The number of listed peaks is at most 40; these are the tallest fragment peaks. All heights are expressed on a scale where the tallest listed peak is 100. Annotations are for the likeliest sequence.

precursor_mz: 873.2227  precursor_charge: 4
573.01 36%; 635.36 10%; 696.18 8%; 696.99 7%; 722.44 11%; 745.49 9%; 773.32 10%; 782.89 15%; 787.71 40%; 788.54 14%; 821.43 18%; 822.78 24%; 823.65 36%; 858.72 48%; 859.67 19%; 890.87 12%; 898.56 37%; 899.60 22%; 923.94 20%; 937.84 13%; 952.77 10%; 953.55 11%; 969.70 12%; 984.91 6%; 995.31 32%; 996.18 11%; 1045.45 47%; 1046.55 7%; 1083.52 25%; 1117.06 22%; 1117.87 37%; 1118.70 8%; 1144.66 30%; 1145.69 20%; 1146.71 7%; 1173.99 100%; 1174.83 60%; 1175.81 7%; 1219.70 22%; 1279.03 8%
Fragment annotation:
- 1173.99: b21^2
- 573.01: y10^2
- 995.31: b18^2
- 1144.66: y10
- 1117.06: b20^2
- 1145.69: y10 13C
- 821.43: y7
- 782.89: b21^3
- 937.84: b17^2
- 890.87: b24^3
- 722.44: y6
- 952.77: b26^3
- 635.36: y5
- 696.18: b19^3
- 1279.03: b23^2
Best match: KAYLPQELLGKEGFDALDPFIPILVSNYNPK (confidence 0.90)
Modifications: none; Explained intensity: 39%; Backbone bonds with an ion: 9 of 30; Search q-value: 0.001; Protein match: Small ribosomal subunit protein mS29 (DAP3, P51398); Taxon: Homo sapiens; Order not shown by the fragments: K1-L17, P22-I23, N27-K31

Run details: Species listed for the study: Homo sapiens and Mus musculus. The sample: method: CID, ion trap MS/MS peak list (MaxQuant). The proteins underwent trypsin digestion. Fragment tolerance: 0.5 m/z.